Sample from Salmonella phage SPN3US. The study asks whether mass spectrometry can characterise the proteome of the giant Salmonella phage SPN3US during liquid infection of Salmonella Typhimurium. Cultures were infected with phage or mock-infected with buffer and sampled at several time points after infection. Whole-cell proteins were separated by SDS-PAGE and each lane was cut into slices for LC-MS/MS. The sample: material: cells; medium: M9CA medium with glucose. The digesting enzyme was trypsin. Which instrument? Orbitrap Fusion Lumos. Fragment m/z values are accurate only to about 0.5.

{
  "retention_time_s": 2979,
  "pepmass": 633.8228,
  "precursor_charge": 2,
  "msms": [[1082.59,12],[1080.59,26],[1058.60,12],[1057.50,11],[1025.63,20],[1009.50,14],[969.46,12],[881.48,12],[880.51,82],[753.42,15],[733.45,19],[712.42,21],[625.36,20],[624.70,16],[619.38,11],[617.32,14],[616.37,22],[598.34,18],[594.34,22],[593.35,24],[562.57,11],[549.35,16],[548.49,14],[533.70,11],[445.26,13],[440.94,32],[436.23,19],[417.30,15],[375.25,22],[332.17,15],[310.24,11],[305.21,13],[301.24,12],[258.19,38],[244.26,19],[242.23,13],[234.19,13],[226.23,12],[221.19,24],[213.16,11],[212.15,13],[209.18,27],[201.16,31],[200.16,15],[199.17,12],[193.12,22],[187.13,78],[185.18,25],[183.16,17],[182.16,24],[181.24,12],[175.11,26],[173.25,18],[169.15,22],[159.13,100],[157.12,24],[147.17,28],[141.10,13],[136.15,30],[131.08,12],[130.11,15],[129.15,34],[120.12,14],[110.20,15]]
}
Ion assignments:
147.17  y1
305.21  y3
436.23  y4
549.35  y5
712.42  y6
880.51  y8
440.94  y8++
1009.50  y9
1080.59  y10
187.13  b2
258.19  b3
129.15  y1-H2O
200.16  y2-H2O
201.16  y2-NH3
169.15  b2-H2O
159.13  a2
136.15  Imm-Y
881.48  y8 iso1
Sequence: SVAEPAYLMSAK, almost certain
Modified residues: none; Elemental formula: C56H91N13O18S; Precursor error: -1.2 ppm; Share of listed intensity explained: 45%; Source protein: Uncharacterized protein (SPN3US_0175, G5DER8); Species: Salmonella phage; Precursor neutral mass: 1265.631 Da; Residues the ladder does not order: S1-V2, P5-A6, S10-A11